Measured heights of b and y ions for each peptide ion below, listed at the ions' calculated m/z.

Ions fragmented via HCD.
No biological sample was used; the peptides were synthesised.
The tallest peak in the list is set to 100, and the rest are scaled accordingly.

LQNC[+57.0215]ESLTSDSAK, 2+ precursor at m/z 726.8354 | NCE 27
147.113 [3.4] y1; 218.150 [1.1] y2; 242.150 [44.5] b2; 305.182 [4.9] y3; 356.193 [8.4] b3; 420.209 [3.3] y4; 507.241 [11.4] y5; 516.224 [2.8] b4; 549.243 [2.7] y10(2+); 606.264 [8.6] y11(2+);
608.289 [20.2] y6; 645.266 [3.6] b5; 670.293 [11.5] y12(2+); 721.373 [8.2] y7; 732.298 [1.0] b6; 808.405 [25.0] y8; 845.382 [0.9] b7; 937.447 [20.0] y9; 1097.478 [21.1] y10; 1148.489 [0.7] b10;
1211.521 [100.0] y11; 1339.579 [0.8] y12

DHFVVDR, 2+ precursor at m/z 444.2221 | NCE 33
175.119 [58.0] y1; 253.093 [86.1] b2; 386.709 [23.3] y6(2+); 389.214 [12.1] y3; 400.162 [20.7] b3; 488.283 [49.3] y4; 635.351 [100.0] y5

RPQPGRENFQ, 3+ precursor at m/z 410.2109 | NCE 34
147.076 [22.0] y1; 191.614 [4.3] b3(2+); 240.140 [0.4] b4(2+); 254.161 [34.6] b2; 294.145 [3.1] y2; 346.701 [7.3] b6(2+); 382.220 [13.1] b3; 411.222 [12.6] b7(2+); 424.206 [1.4] y7(2+); 468.244 [100.0] b8(2+);
536.294 [2.2] b5; 537.230 [1.1] y4; 541.778 [10.8] b9(2+); 750.353 [1.0] y6; 821.438 [0.4] b7; 847.406 [2.0] y7; 935.481 [1.6] b8

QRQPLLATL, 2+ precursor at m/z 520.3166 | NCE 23
132.102 [12.2] y1; 233.150 [75.4] y2; 285.167 [3.5] b2; 304.187 [20.4] y3; 312.185 [5.6] b5(2+); 368.727 [17.4] b6(2+); 404.245 [44.8] b7(2+); 413.226 [7.6] b3; 417.271 [6.1] y4; 454.769 [70.6] b8(2+);
623.362 [27.5] b5; 627.408 [5.3] y6; 736.446 [59.4] b6; 755.466 [3.0] y7; 807.484 [100.0] b7; 908.531 [15.5] b8

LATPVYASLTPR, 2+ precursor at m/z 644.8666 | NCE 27
175.119 [0.9] y1; 185.128 [31.0] b2; 272.172 [6.9] y2; 286.176 [22.0] b3; 322.690 [0.1] y6(2+); 373.219 [7.9] y3; 383.229 [0.5] b4; 404.222 [1.1] y7(2+); 453.756 [1.3] y8(2+); 482.297 [2.6] b5;
486.303 [4.4] y4; 502.282 [100.0] y9(2+); 552.806 [51.0] y10(2+); 573.336 [18.6] y5; 588.325 [1.0] y11(2+); 644.373 [28.7] y6; 645.361 [11.6] b6; 716.398 [0.8] b7; 803.430 [1.0] b8; 807.436 [45.0] y7;
906.504 [11.5] y8; 916.514 [0.9] b9; 1003.557 [49.5] y9; 1017.562 [0.3] b10; 1104.605 [5.7] y10; 1114.614 [0.1] b11; 1175.642 [1.9] y11

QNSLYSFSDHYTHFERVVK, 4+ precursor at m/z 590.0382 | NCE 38
147.113 [37.3] y1; 173.128 [98.3] y3(2+); 243.109 [14.6] b2; 246.181 [11.6] y2; 330.141 [11.0] b3; 345.250 [5.0] y3; 389.235 [3.3] y6(2+); 439.235 [12.8] y10(3+); 457.764 [19.1] y7(2+); 501.351 [25.8] y4;
506.588 [17.4] y12(3+); 508.288 [9.9] y8(2+); 555.611 [14.3] y13(3+); 584.622 [14.3] y14(3+); 589.819 [17.8] y9(2+); 630.393 [39.2] y5; 658.349 [84.7] y10(2+); 715.862 [22.8] y11(2+); 759.378 [81.0] y12(2+); 777.462 [87.3] y6;
832.913 [55.8] y13(2+); 876.429 [73.5] y14(2+); 914.521 [62.3] y7; 957.960 [28.1] y15(2+); 1015.568 [100.0] y8; 1178.632 [62.9] y9; 1315.691 [5.7] y10

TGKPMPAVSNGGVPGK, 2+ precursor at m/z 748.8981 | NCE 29
147.113 [11.6] y1; 204.134 [11.4] y2; 287.171 [28.4] b3; 301.187 [100.0] y3; 384.224 [2.7] b4; 491.769 [15.3] y11(2+); 515.265 [28.1] b5; 605.816 [13.7] y13(2+); 669.864 [22.9] y14(2+); 683.354 [3.8] b7;
715.373 [11.0] y8; 782.423 [3.7] b8; 814.442 [5.3] y9; 982.532 [62.3] y11; 1097.541 [4.3] b12; 1113.572 [9.5] y12; 1196.609 [45.9] b13; 1210.625 [85.4] y13

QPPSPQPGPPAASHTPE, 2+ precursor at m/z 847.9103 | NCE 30
148.060 [3.8] y1; 226.119 [54.6] b2; 245.113 [49.0] y2; 323.171 [3.4] b3; 346.161 [10.2] y3; 410.203 [26.6] b4; 507.256 [25.9] b5; 530.757 [11.2] y11(2+); 570.252 [5.5] y5; 635.315 [4.7] b6;
643.312 [14.0] y13(2+); 725.857 [3.7] b15(2+); 735.355 [13.6] y15(2+); 783.881 [9.0] y16(2+); 809.379 [4.0] y8; 906.432 [21.4] y9; 963.453 [8.0] y10; 1060.506 [100.0] y11; 1285.617 [17.7] y13; 1469.702 [11.7] y15

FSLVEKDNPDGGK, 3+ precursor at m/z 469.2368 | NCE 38
131.081 [0.8] y3(2+); 147.113 [25.0] y1; 204.134 [19.4] y2; 235.108 [35.4] b2; 237.121 [8.3] y5(2+); 261.156 [97.1] y3; 348.192 [2.3] b3; 376.183 [19.9] y4; 415.704 [25.9] y8(2+); 473.235 [100.0] y5;
480.225 [13.6] y9(2+); 529.759 [21.7] y10(2+); 586.301 [11.8] y11(2+); 587.278 [35.1] y6; 629.817 [7.0] y12(2+); 702.305 [48.8] y7; 830.400 [39.0] y8; 959.443 [39.8] y9; 1058.511 [11.9] y10

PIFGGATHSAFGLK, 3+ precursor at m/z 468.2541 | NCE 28
147.113 [9.2] y1; 211.144 [22.6] b2; 260.197 [1.6] y2; 268.166 [0.3] y5(2+); 317.218 [3.1] y3; 358.213 [2.3] b3; 380.211 [5.9] y7(2+); 391.203 [2.1] b8(2+); 415.234 [0.6] b4; 430.735 [3.3] y8(2+);
434.719 [2.1] b9(2+); 464.287 [2.7] y4; 466.253 [1.9] y9(2+); 470.238 [1.5] b10(2+); 472.255 [0.5] b5; 494.764 [8.6] y10(2+); 523.275 [26.8] y11(2+); 535.324 [3.3] y5; 543.772 [0.4] b11(2+); 572.283 [3.3] b12(2+);
596.809 [100.0] y12(2+); 622.356 [12.1] y6; 628.825 [0.2] b13(2+); 644.340 [2.6] b7; 653.351 [16.7] y13(2+); 759.415 [6.4] y7; 860.462 [4.3] y8; 931.500 [0.7] y9; 988.521 [1.6] y10; 1045.542 [4.1] y11;
1143.558 [0.8] b12; 1192.611 [0.4] y12

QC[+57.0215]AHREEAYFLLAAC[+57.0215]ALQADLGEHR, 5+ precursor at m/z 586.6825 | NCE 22
175.119 [2.5] y1; 306.167 [2.7] y5(2+); 312.178 [4.1] y2; 346.849 [1.3] y9(3+); 363.680 [0.7] y6(2+); 370.528 [1.6] y10(3+); 382.498 [0.6] b9(3+); 399.199 [2.3] y7(2+); 423.872 [15.1] y11(3+); 431.521 [1.1] b10(3+);
441.220 [1.5] y3; 447.551 [18.2] y12(3+); 463.228 [7.5] y8(2+); 469.215 [5.2] b11(3+); 471.230 [15.2] y13(3+); 491.712 [2.6] b8(2+); 498.242 [7.1] y4; 506.910 [11.3] b12(3+); 508.924 [12.6] y14(3+); 519.770 [20.7] y9(2+);
530.589 [11.7] b13(3+); 546.619 [1.2] y15(3+); 554.268 [4.4] b14(3+); 555.289 [33.9] y10(2+); 573.243 [27.6] b9(2+); 611.326 [5.6] y5; 635.304 [63.7] y11(2+); 646.777 [72.1] b10(2+); 670.822 [64.2] y12(2+); 703.320 [100.0] b11(2+);
706.341 [78.5] y13(2+); 726.353 [3.7] y6; 759.862 [36.0] b12(2+); 762.883 [23.6] y14(2+); 795.380 [20.8] b13(2+); 797.390 [8.7] y7; 819.425 [1.6] y15(2+); 830.899 [4.9] b14(2+); 925.449 [4.2] y8; 1038.533 [1.9] y9

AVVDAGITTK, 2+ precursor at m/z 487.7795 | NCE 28
147.113 [1.5] y1; 171.113 [52.8] b2; 248.160 [3.5] y2; 270.181 [5.1] b3; 295.679 [0.3] y6(2+); 349.208 [9.8] y3; 385.208 [2.2] b4; 402.727 [9.5] y8(2+); 452.261 [1.2] y9(2+); 456.245 [1.8] b5;
462.292 [1.7] y4; 519.314 [12.0] y5; 590.351 [28.1] y6; 705.378 [57.4] y7; 804.446 [100.0] y8; 903.515 [1.2] y9

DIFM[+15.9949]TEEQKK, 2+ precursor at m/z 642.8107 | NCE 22
147.113 [10.6] y1; 229.118 [18.5] b2; 275.208 [5.7] y2; 376.187 [11.7] b3; 403.266 [6.5] y3; 455.221 [5.9] y7(2+); 523.222 [7.5] b4; 528.755 [100.0] y8(2+); 532.309 [7.4] y4; 585.297 [23.4] y9(2+);
624.270 [3.2] b5; 661.352 [7.3] y5; 753.312 [2.3] b6; 762.399 [17.7] y6; 882.355 [2.4] b7; 909.435 [14.1] y7; 1010.414 [2.8] b8; 1056.503 [15.3] y8

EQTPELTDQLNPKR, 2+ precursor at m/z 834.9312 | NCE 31
175.119 [15.2] y1; 258.108 [31.9] b2; 303.214 [1.8] y2; 359.156 [13.9] b3; 400.267 [37.0] y3; 435.743 [0.5] y7(2+); 456.209 [0.5] b4; 486.267 [1.2] y8(2+); 514.310 [18.5] y4; 542.809 [7.0] y9(2+);
585.251 [1.5] b5; 607.330 [5.1] y10(2+); 627.394 [9.2] y5; 655.857 [100.0] y11(2+); 698.336 [2.4] b6; 706.381 [38.2] y12(2+); 755.452 [25.5] y6; 770.410 [1.9] y13(2+); 799.383 [1.4] b7; 870.479 [20.4] y7;
914.410 [0.6] b8; 971.527 [43.5] y8; 1042.469 [0.7] b9; 1084.611 [25.4] y9; 1155.553 [1.0] b10; 1213.654 [10.5] y10; 1269.596 [0.8] b11; 1310.706 [84.1] y11; 1411.754 [14.2] y12; 1494.743 [0.6] b13